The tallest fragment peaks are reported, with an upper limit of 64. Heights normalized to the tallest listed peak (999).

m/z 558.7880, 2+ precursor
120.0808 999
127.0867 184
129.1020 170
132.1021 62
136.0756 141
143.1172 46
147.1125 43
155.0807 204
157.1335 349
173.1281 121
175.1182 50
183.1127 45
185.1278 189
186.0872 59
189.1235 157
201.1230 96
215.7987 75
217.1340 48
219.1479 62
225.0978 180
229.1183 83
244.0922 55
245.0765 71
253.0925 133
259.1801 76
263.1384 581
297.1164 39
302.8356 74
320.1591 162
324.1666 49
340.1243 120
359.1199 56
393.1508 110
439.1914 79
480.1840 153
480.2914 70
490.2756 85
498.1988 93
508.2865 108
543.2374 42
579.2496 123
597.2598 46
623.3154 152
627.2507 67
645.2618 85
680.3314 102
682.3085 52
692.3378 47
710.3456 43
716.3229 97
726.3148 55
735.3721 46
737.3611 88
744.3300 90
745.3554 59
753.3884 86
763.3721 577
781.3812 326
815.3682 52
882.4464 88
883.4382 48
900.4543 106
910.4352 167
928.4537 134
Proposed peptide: ALVSHDGTFVA
Match confidence: high, 99%
Molecular formula: C50H77N13O16 | Mass error: +0.3 ppm | Explained intensity: 51% | Cleavages seen: 6 of 10 | Neutral mass: 1115.561 Da | Order not shown by the fragments: A1-L2, V3-H5, V10-A11
Interpreted peaks:
120.0808  imm F
157.1335  a2
185.1278  b2
189.1235  y2
225.0978  SH internal
253.0925  HD internal
324.1666  VSH internal
340.1243  SHD internal
439.1914  VSHD internal
480.2914  a5
490.2756  b5-H2O
508.2865  b5
623.3154  b6
680.3314  b7
753.3884  a8
763.3721  b8-H2O
781.3812  b8
815.3682  y8-H2O
900.4543  a9
910.4352  b9-H2O
928.4537  b9

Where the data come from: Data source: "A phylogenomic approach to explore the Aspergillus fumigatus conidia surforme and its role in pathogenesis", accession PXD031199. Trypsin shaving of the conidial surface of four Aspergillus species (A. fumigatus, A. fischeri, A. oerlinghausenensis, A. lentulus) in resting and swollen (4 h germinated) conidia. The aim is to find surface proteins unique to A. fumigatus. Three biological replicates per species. Experimental condition: material: conidial surface peptides (trypsin shaving); medium: potato dextrose agar. The proteins had been digested by trypsin. Acquisition instrument: Q Exactive HF.